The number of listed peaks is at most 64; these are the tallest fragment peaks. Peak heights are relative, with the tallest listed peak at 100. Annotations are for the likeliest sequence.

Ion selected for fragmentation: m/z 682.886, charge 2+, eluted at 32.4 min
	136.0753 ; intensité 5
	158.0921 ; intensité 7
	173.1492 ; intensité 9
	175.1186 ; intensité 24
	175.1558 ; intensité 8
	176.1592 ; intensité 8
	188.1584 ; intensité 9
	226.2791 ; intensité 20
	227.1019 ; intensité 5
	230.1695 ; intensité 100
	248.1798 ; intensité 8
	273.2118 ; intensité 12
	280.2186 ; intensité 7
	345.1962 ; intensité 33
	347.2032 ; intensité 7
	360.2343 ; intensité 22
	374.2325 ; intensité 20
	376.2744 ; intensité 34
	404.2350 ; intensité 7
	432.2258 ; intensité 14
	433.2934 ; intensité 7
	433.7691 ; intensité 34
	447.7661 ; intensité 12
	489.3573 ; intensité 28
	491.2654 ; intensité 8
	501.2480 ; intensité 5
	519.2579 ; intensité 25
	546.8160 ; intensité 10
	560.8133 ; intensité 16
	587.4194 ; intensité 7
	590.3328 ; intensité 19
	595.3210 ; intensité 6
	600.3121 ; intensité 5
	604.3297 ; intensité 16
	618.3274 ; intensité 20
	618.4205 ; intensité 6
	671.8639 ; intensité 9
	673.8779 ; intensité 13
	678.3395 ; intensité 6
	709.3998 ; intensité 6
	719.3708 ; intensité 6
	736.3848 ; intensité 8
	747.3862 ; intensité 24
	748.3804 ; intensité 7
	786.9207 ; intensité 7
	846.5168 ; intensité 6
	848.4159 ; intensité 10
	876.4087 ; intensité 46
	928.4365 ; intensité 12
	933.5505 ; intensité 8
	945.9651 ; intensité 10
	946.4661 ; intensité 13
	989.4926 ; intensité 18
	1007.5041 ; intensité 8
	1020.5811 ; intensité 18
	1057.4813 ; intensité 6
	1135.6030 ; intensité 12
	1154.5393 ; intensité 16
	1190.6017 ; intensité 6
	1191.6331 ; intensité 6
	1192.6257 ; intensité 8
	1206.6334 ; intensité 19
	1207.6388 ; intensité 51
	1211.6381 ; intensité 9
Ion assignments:
| m/z | ion |
|---|---|
| 230.1695 | cleaved tag |
| 876.4087 | b6 |
| 376.2744 | y1 |
| 345.1962 | b1 |
| 489.3573 | y2 |
| 519.2579 | b3 |
| 747.3862 | b5 |
| 618.3274 | b4 |
| 374.2325 | y4^2 |
| 590.3328 | a4 |
| 1020.5811 | y7 |
| 989.4926 | b7 |
| 432.2258 | b2 |
| 673.8779 | parent-18^2 |
| 848.4159 | a6 |
| 933.5505 | y6 |
| 491.2654 | a3 |
| 404.2350 | a2 |
| 719.3708 | a5 |
| 846.5168 | y5 |
| 501.2480 | b3-18 |
| 600.3121 | b4-18 |
Call: [+229.1629]-DSSVEELK[+229.1629]
Confidence in the match: near certain
Other possibilities: none close
Mods: a TMT 6/10/11-plex tag on the N-terminus and a TMT 6/10/11-plex tag on K8
Formula: C53[13C]8H103N11[15N]2O21
Theoretical neutral mass: 1363.7601 Da
Explained intensity: 49%
Bond coverage: 7 of 7
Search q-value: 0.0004
Species: Homo sapiens
Stretches of unproven order: none

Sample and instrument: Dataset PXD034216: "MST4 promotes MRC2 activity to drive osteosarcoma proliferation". Sample organism: Homo sapiens. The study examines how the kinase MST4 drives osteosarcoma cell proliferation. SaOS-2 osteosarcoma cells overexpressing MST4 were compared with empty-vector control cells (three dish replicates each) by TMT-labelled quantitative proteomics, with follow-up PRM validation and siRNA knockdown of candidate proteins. The sample: strain: SaOS-2; material: osteosarcoma cells; tmt mix: MST4 overexpression and empty vector control, three replicates each. Proteins were digested with trypsin. Mass spectrometer Orbitrap Fusion, fragmentation HCD.